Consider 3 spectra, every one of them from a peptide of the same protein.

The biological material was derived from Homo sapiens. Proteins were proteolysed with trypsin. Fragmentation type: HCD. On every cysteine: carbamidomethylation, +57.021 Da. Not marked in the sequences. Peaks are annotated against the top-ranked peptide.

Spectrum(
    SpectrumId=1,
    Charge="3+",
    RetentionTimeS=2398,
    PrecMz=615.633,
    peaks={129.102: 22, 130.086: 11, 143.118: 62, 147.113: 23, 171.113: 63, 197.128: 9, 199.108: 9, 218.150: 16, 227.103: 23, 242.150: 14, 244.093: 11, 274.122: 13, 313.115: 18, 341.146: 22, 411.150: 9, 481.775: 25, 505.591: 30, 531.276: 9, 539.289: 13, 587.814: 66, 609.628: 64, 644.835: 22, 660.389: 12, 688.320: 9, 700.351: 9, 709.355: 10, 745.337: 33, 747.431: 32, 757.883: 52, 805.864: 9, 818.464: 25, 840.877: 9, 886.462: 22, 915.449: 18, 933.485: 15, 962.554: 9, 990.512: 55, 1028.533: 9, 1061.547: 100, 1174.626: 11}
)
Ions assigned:
587.814	y10^2
609.628	p-18^3
757.883	y13^2
505.591	y13^3
481.775	y8^2
147.113	y1
644.835	y11^2
129.102	y1-18
341.146	int(PEN)
313.115	b3-18
218.150	y2
539.289	y9^2
1174.626	y10
130.086	y1-17
709.355	y12^2
840.877	b15-18^2
411.150	b4-17
805.864	b14-17^2
700.351	y12-18^2
Candidates, best first:
* QSDPENPDNDRFVLAK	high

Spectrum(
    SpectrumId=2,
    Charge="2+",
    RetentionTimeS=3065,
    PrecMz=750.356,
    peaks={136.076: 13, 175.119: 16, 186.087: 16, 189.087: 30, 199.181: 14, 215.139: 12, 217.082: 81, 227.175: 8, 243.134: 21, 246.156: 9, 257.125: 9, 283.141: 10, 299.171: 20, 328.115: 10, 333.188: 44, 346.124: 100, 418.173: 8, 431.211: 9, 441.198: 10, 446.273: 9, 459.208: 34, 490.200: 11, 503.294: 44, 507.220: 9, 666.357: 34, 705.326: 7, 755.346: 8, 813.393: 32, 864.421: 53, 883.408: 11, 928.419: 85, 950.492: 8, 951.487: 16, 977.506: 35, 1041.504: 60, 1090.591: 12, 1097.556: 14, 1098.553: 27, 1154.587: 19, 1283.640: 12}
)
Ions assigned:
346.124	b3
928.419	y8
217.082	b2
1041.504	y9
864.421	y8-64
333.188	y3
503.294	y5
977.506	y9-64
666.357	y6
459.208	b4
813.393	y7
189.087	a2
243.134	int(EL)
1154.587	y10
175.119	y1
199.181	int(LL-28)
136.076	Imm-Y
215.139	int(EL-28)
1090.591	y10-64
1283.640	y11
328.115	b3-18
441.198	b4-18
246.156	y2
431.211	a4
446.273	y4
227.175	int(LL)
Candidates, best first:
* SEELLDM[+15.9949]YGISAR	high

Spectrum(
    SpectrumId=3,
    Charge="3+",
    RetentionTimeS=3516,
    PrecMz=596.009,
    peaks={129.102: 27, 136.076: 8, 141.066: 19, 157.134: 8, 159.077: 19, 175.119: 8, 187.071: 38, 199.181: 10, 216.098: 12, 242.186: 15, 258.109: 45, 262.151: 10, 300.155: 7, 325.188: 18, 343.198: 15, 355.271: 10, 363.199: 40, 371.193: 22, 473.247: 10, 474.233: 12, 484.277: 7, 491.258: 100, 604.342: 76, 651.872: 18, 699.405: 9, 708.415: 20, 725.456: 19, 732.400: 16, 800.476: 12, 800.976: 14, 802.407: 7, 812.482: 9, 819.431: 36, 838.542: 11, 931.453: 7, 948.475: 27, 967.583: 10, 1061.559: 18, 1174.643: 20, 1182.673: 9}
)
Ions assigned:
491.258	y4
604.342	y5
258.109	b3
363.199	y3
187.071	b2
819.431	y7
948.475	y8
371.193	b4
708.415	y12^2
1174.643	y10
725.456	b7
159.077	a2
1061.559	y9
651.872	y11^2
732.400	y6
242.186	int(IK)
343.198	a4
800.976	y14^2 isotope
216.098	int(SQ)
800.476	y14^2
474.233	y4-17
838.542	b8
262.151	y2
473.247	y4-18
967.583	b9
355.271	int(IIK)
699.405	y12-18^2
1182.673	b11
175.119	y1
484.277	b5
802.407	y7-17
931.453	y8-17
300.155	int(DAI)
Candidates, best first:
* ADAIIKLIESQIQTSR	high

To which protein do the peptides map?
Transketolase-like protein 1 (TKTL1, P51854).

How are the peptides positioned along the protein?
QSDPENPDNDRFVLAK (69-84), ADAIIKLIESQIQTSR (241-256), SEELLDMYGISAR (572-584).

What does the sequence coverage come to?
Coverage = 45/596 residues = 8%.